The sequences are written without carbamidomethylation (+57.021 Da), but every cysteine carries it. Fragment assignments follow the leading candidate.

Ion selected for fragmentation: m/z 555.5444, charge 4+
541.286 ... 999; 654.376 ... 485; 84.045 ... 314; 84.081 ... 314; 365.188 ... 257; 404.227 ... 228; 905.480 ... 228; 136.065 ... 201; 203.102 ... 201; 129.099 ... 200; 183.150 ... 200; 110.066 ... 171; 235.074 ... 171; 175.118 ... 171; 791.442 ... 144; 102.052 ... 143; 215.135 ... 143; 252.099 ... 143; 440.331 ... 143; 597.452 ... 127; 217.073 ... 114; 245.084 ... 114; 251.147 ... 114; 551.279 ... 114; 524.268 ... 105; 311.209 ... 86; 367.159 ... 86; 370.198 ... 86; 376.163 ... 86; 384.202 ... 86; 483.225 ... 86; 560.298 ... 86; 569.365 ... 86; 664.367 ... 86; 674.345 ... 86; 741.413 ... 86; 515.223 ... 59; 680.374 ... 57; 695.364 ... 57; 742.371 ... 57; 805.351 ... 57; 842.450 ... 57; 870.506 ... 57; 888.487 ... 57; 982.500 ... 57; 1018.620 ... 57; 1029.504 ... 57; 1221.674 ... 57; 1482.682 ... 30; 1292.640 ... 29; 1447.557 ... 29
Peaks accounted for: 84.045 = immonium E-H2O; 84.081 = immonium K-NH3; 102.052 = immonium E; 175.118 = y1; 203.102 = internal TT; 251.147 = internal HI; 404.227 = y4; 440.331 = b4; 524.268 = y5-NH3; 541.286 = y5; 551.279 = precursor-NH3(4+); 560.298 = y10(2+); 569.365 = b5; 654.376 = y6; 741.413 = b7; 791.442 = y7; 905.480 = y8; 982.500 = b9-NH3
Peptide call: KVVLEGDEETTINHIHATGR
Posterior probability: 50%
Other candidates: KVVLEGDEETTLNHIHATGR [50%]
Leucine and isoleucine cannot be told apart here.
Neutral mass: 2218.148 Da

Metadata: Proteins were proteolysed with trypsin.